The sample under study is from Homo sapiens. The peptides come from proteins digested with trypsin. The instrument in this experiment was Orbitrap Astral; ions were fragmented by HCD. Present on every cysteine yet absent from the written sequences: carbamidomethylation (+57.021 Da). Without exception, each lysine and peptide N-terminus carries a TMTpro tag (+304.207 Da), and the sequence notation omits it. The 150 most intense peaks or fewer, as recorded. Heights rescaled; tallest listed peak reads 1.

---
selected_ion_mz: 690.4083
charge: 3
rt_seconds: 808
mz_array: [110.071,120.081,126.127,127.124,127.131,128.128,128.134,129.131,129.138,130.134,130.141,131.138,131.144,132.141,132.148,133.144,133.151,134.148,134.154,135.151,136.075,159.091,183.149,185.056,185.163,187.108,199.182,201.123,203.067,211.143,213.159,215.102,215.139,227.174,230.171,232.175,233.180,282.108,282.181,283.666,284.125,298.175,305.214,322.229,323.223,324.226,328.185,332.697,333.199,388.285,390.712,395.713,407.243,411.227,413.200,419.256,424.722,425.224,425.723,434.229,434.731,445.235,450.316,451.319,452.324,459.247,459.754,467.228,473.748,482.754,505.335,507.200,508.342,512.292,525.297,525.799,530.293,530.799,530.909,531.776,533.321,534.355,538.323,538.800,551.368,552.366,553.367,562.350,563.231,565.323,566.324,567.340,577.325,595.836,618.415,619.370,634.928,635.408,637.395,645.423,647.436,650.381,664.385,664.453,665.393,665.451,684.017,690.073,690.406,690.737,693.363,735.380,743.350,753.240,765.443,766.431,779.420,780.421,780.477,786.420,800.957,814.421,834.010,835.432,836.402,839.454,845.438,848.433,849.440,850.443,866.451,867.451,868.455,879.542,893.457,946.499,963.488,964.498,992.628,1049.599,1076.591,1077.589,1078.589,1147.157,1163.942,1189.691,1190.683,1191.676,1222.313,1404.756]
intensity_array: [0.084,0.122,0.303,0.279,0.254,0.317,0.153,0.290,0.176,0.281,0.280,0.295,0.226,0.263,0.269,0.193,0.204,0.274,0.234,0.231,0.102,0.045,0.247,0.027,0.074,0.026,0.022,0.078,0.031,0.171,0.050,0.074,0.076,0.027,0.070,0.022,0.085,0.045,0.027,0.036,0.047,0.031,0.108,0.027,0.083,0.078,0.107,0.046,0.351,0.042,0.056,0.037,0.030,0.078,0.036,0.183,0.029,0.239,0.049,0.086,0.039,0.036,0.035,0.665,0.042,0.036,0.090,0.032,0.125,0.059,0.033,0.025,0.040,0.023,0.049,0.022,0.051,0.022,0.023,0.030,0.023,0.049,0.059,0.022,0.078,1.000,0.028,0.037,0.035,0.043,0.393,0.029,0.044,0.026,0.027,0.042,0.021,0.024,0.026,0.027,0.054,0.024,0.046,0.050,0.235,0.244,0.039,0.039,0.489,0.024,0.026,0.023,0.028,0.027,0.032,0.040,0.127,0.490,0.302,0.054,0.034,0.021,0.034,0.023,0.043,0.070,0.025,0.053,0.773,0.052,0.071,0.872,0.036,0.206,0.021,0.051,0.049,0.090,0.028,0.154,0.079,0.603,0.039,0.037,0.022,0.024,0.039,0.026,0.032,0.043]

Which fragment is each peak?
y(2) (552.366); b(5) (867.451); b(5)-18 (849.440); y(1) (451.319); b(7) (1077.589); b(4) (780.421); p^3 (690.406); b(2) (566.324); reporter ion (128.128); reporter ion (126.127); y(4) (780.477); reporter ion (131.138); reporter ion (129.131); reporter ion (130.134); reporter ion (130.141); reporter ion (127.124); reporter ion (134.148); reporter ion (132.148); reporter ion (132.141); reporter ion (127.131); int(PI-28) (183.149); y(3) (665.451); b(3) (665.393); reporter ion (134.154); reporter ion (135.151); reporter ion (131.144); y(5) (879.542); reporter ion (133.151); reporter ion (133.144); b(1) (419.256); reporter ion (129.138); int(PI) (211.143); a(7) (1049.599); reporter ion (128.134); immonium F (120.081); cleaved tag (305.214); int(IVD) (328.185); b(6) (964.498); int(PII) (324.226); int(IT) (215.139); int(VD) (215.102); int(IV-28) (185.163); a(5) (839.454); a(2) (538.323); y(3)-18 (647.436); b(5)-18 M+1 (850.443); b(6)-18 (946.499); int(IV) (213.159); y(2)-18 (534.355); b(10) (1404.756); y(1) M+1 (452.324); b(8) (1190.683); b(7) M+1 (1078.589); int(DSPI) (413.200); b(5) M+1 (868.455); int(DS) (203.067); int(SPI) (298.175); y(6) (992.628); y(2) M+1 (553.367); int(II) (227.174); int(DS-18) (185.056); a(3) (637.395); int(VD-28) (187.108); b(8) M+1 (1191.676); p^3 M+1 (690.737); int(II-28) (199.182)

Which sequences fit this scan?
NFVDSPIIVDITK
Conf.: 99%

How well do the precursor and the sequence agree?
The theoretical m/z is 690.4095, which gives an error of -1.7 ppm.